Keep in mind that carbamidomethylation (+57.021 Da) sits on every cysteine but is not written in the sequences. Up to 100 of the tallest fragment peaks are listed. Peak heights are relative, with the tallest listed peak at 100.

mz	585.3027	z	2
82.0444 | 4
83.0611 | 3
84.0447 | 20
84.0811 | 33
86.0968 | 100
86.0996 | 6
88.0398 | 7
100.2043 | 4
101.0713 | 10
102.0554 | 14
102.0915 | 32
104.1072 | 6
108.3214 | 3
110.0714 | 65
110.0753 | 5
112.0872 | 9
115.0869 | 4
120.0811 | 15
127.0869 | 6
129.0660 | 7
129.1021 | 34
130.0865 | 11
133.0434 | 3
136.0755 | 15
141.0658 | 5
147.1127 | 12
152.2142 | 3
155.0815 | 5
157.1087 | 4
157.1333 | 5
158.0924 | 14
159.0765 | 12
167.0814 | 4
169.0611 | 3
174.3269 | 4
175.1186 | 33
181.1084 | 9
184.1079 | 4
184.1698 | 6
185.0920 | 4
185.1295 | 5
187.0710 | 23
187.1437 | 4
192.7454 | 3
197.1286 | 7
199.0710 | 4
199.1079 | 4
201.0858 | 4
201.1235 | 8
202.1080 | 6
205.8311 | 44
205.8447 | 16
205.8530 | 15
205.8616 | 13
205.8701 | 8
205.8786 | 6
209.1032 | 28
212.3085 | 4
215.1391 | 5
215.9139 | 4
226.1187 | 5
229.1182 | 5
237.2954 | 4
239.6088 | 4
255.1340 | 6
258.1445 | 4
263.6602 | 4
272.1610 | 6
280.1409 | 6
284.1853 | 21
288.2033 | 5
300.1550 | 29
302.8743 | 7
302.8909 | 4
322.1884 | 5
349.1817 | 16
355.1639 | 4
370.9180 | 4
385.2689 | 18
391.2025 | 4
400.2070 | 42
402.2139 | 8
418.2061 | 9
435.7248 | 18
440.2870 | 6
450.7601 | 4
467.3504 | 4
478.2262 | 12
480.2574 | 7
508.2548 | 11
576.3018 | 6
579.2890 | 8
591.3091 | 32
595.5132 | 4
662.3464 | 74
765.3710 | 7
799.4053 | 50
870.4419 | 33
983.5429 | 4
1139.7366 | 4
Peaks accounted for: y1 +R 175.1186, y3 +SS 349.1817, y4 +Q(deam) 478.2262, y5 +L 591.3091, y6 +A 662.3464, y7 +H 799.4053, y7^2 400.2070, y8 +A 870.4419, y8^2 435.7248, b2 +N(deam)A 187.0710, b3 +L 300.1550, b5 +AH 508.2548, b6 +A 579.2890, y1-H2O 157.1087, y1-NH3 158.0924, y7-H2O^2 391.2025, b2-H2O 169.0611, a1 88.0398, a2 159.0765, a3 272.1610, a5 480.2574, int AL-CO 157.1333, int AH-CO 181.1084, int AL 185.1295, int AH 209.1032, int AHA 280.1409, int LAH 322.1884, imm. L/I 86.0968, imm. H 110.0714, imm. R-NH3 112.0872
Ranked matches:
1. N(deam)ALAHALQ(deam)SSR (almost certain)
Precursor error: +6.1 ppm

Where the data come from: The analysed material came from Mus musculus. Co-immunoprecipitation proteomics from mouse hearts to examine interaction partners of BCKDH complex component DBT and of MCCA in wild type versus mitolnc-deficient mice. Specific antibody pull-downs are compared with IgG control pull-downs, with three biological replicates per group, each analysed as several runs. Sample conditions: treatment: IgG control pull-down. Digestion was done with trypsin. Instrument: Q Exactive; fragmentation: HCD.